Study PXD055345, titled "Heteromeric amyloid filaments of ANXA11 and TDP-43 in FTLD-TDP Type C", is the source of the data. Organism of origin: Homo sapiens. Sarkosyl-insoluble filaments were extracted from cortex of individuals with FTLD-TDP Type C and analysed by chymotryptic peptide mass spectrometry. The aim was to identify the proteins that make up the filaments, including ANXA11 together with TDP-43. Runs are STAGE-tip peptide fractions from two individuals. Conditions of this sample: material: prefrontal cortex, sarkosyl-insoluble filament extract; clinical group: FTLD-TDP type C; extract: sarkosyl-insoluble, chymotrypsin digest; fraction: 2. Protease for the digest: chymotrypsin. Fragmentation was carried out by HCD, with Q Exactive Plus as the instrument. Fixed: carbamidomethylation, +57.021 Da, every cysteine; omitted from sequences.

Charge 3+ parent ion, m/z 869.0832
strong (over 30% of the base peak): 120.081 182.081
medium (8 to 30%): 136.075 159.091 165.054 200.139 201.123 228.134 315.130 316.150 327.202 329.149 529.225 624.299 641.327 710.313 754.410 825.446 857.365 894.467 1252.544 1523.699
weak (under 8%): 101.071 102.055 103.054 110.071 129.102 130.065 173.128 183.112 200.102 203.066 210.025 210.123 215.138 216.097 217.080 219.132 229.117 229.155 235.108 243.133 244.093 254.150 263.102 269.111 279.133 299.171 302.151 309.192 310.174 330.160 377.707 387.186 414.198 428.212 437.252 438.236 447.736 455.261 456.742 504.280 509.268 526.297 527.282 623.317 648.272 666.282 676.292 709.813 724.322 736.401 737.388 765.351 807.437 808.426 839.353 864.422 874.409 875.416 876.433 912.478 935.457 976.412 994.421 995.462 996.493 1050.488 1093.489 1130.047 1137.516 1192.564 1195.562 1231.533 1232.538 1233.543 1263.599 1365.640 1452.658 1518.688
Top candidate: QVVQADIASIDSDAVVHPTNTDFY [99%]
Theoretical neutral mass: 2604.2344 Da | Matched intensity: 69% | Bond coverage: 15 of 23 | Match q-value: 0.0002 | Protein match: Core histone macro-H2A.1 (MACROH2A1, O75367) | Protein's organism: Homo sapiens | Observed mass: 2604.228 Da | Order not fixed by the main ion series: Q1-V2, I10-D13, P18-D22
Assignments: y1 +Y 182.08 | y2 +F 329.15 | y7 857.37 | y8 +H 994.42 | y9 +V 1093.49 | y10 +V 1192.56 | y11 +A 1263.60 | b2 +QV 228.13 | b3 +V 327.20 | b4 +Q 455.26 | b5 +A 526.30 | b6 +D 641.33 | b7 +I 754.41 | b8 +A 825.45 | b9 +S 912.48 | y7-H2O 839.35 | y8-H2O 976.41 | y13-H2O++ 724.32 | b2-H2O 210.12 | b3-H2O 309.19 | b3-NH3 310.17 | b4-H2O 437.25 | b4-NH3 438.24 | b5-NH3 509.27 | b6-H2O 623.32 | b6-NH3 624.30 | b7-H2O 736.40 | b7-NH3 737.39 | b8-H2O 807.44 | b8-NH3 808.43 | b9-H2O 894.47 | b22-H2O++ 1130.05 | a1 101.07 | a2 200.14 | internal-SI-CO 173.13 | internal-SI-H2O 183.11 | internal-QA 200.10 | internal-SI 201.12 | internal-DS 203.07 | internal-TN 216.10 | internal-TD 217.08 | internal-DI 229.12 | internal-DF-CO 235.11 | internal-DF 263.10 | internal-VQA 299.17 | internal-QAD 315.13 | internal-SID 316.15 | internal-DIAS 387.19 | internal-VQAD 414.20 | internal-QADI 428.21 | internal-PTNTD 529.23 | internal-PTNTDF 676.29 | immonium H 110.07 | immonium F 120.08 | immonium Y 136.08